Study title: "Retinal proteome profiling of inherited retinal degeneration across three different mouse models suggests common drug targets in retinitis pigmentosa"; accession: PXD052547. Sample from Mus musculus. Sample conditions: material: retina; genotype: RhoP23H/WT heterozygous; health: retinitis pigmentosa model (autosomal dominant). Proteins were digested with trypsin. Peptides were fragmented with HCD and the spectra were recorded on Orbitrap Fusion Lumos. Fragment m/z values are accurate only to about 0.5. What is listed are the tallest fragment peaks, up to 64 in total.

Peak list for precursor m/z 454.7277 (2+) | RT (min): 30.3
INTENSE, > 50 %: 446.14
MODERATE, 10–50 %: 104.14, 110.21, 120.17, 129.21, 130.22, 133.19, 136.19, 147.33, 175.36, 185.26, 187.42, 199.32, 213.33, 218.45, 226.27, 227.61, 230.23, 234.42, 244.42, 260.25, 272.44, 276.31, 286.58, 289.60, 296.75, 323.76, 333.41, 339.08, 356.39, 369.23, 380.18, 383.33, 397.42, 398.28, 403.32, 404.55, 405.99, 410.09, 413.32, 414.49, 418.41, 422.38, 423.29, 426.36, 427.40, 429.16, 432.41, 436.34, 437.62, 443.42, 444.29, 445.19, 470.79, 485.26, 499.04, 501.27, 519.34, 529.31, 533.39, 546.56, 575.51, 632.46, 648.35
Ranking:
#1 QSFQEAAK [fairly high]
Elemental formula: C39H61N11O14 | Calculated monoisotopic mass: 907.4399 Da | Error: +1.0 ppm | Backbone bonds with an ion: 4 of 7 | From protein: GTP-binding protein Rit2 (Rit2, P70425) | Location: 105-112
Fragment annotation:
120.17: F immonium
129.21: y1-18
147.33: y1
199.32: b2-17
218.45: y2
418.41: y4
446.14: p-18^2
546.56: y5